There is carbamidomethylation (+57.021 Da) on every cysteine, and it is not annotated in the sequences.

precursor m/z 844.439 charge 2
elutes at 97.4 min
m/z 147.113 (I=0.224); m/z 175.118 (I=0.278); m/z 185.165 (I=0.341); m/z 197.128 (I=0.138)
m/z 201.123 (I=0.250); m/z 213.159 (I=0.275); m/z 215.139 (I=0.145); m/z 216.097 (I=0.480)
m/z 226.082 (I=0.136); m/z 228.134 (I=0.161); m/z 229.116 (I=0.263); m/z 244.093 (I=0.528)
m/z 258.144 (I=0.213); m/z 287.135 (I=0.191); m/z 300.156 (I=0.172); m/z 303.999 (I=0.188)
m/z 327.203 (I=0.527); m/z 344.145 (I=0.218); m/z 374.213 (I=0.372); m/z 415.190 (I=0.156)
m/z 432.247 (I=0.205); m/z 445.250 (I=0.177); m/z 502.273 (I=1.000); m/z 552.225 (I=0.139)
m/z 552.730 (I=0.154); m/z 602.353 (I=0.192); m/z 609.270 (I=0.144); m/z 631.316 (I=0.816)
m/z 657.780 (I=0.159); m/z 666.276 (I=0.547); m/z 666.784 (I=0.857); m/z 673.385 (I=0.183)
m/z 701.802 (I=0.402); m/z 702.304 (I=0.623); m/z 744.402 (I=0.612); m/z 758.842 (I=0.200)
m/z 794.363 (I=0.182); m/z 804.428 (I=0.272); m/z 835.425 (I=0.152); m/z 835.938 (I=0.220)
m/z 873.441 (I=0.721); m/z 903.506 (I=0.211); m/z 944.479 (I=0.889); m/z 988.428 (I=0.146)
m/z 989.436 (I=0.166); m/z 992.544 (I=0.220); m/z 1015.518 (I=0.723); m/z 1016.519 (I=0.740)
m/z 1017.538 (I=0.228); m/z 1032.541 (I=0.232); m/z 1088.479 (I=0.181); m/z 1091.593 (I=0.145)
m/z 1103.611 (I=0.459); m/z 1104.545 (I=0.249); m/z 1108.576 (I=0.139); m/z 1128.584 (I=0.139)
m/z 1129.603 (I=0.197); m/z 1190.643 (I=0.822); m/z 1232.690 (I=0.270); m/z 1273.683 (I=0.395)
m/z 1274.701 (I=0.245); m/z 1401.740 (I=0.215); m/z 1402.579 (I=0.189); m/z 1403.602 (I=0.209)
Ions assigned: 147.113 is y1; 216.097 is b3; 228.134 is internal-GLG; 258.144 is y2-18; 287.135 is b4; 300.156 is internal-AEV; 327.203 is internal-GLGV; 415.190 is b5; 432.247 is y4; 602.353 is y6; 673.385 is y7; 804.428 is y8; 835.425 is p-18^2+; 903.506 is y9; 1015.518 is y10-17; 1016.519 is y10-17 isotope; 1032.541 is y10; 1273.683 is y13; 1401.740 is y14
Candidate: SGAAQGLAEVMAGLGVEK
ID confidence: confident, 99%
Molecular formula: C71H122N20O25S | Bond coverage: 10 of 17 | Species: Bos taurus | Measured neutral mass: 1686.863 Da | Stretches of unproven order: S1-A3, G6-A8, G13-L14, G15-E17
Probably mixed in: NEDSAKDDIDLDALAAEIEGAGAAR, charge 3, m/z 844.07; its peaks: 175.118 is y1; 244.093 is b2; 374.213 is y4; 445.250 is y5; 502.273 is y6; 631.316 is y7; 744.402 is y8; 873.441 is y9; 944.479 is y10; 988.428 is b9

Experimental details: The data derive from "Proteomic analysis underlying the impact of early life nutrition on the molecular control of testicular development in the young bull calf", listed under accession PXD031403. Organism: Bos taurus. Conditions of this sample: material: testes parenchyma. The sample was digested using trypsin. These are HCD spectra acquired on Q Exactive.